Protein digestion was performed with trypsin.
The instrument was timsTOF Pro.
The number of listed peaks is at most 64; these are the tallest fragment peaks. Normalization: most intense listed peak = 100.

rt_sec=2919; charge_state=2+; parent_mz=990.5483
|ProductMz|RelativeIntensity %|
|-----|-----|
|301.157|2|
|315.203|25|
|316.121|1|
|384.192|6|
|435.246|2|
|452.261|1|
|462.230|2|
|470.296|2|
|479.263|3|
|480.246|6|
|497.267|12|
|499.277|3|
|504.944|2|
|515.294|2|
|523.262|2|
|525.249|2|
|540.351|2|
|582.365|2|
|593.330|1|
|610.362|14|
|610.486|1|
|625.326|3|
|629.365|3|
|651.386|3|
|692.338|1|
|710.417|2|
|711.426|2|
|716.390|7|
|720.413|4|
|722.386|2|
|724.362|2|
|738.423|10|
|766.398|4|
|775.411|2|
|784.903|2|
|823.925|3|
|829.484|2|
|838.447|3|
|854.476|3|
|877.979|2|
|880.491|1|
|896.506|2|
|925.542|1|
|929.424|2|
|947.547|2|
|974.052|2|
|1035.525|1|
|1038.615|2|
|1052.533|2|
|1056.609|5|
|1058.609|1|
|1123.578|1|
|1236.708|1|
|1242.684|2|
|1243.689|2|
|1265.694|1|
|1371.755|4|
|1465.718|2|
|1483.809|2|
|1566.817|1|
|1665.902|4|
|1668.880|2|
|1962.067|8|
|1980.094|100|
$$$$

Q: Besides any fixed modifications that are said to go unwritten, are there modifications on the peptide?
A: No, none to report.

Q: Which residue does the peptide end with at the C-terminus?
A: Lysine, written K.

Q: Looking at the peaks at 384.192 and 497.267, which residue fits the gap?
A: Spacing 113.075 -> leucine or isoleucine (L/I), residue mass 113.084.

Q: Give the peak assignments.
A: y3 +PAK (315.203) | y6 +NTV (629.365) | y7 +S (716.390) | y8 +L (829.484) | y10 +QV (1056.609) | y11 +W (1242.684) | y13 +LQ (1483.809) | b4 (384.192) | b5 +I (497.267) | b6 +L (610.362) | b7 +Q (738.423) | b9 +WQ (1052.533) | b14 (1566.817) | b15 +V (1665.902) | y15-NH3²⁺ (854.476) | b5-H2O (479.263) | b5-NH3 (480.246) | b6-NH3 (593.330) | b7-H2O (720.413) | b9-NH3 (1035.525) | a6 (582.365) | a7 (710.417) | precursor (1980.094) | internal-PAQILQ (651.386) | y11 isotope (1243.689)

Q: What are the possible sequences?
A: SPAQILQWQVLSNTVPAK - very strong, 99%

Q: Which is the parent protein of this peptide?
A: Kappa-casein (CSN3, P02668, Bos taurus), residues 90 to 107.

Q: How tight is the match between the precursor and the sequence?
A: The calculated m/z comes out at 990.5493, for an error of -1.0 ppm.